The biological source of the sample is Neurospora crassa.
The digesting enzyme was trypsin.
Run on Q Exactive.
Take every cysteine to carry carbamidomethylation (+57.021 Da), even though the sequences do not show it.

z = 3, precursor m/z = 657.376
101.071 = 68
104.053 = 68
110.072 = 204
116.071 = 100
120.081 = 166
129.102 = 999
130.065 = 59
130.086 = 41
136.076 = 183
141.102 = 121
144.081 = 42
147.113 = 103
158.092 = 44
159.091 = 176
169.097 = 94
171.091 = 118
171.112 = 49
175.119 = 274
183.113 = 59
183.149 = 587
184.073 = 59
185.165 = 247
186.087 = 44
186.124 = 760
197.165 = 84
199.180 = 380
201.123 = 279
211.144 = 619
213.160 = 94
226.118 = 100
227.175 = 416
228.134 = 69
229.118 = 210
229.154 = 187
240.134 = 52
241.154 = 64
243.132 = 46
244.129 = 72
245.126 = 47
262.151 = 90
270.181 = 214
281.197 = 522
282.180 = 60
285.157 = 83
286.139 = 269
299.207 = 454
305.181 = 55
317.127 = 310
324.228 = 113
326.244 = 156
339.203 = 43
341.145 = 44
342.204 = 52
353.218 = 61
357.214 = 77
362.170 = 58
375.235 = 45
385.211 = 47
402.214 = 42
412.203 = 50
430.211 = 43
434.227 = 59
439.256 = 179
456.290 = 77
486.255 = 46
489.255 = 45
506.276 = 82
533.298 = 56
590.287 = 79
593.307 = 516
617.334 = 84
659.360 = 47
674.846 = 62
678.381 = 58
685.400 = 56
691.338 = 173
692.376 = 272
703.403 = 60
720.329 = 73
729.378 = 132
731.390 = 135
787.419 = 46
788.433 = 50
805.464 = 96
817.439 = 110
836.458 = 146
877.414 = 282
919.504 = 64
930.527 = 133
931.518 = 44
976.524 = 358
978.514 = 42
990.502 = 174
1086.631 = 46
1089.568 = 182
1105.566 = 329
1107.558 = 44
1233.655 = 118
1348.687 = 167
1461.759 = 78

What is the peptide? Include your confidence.
GKLPIIDKEGNLVSMISR
Reliability: 0.99

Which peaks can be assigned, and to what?
104.053 imm(M); 141.102 b3-H2O^2+; 158.092 y1-NH3; 169.097 b2-NH3; 175.119 y1; 186.124 b2; 245.126 y2-NH3; 262.151 y2; 281.197 b3-H2O; 282.180 b3-NH3; 285.157 internal GNL; 299.207 b3; 324.228 internal LPI; 342.204 internal IID; 357.214 internal IDK; 375.235 y3; 439.256 internal PIID; 486.255 internal IDKE; 506.276 y4; 593.307 y5; 617.334 y11^2+; 674.846 y12^2+; 692.376 y6; 731.390 y13^2+; 788.433 y7-NH3; 805.464 y7; 836.458 y15^2+; 919.504 y8; 976.524 y9; 1105.566 y10; 1233.655 y11; 1348.687 y12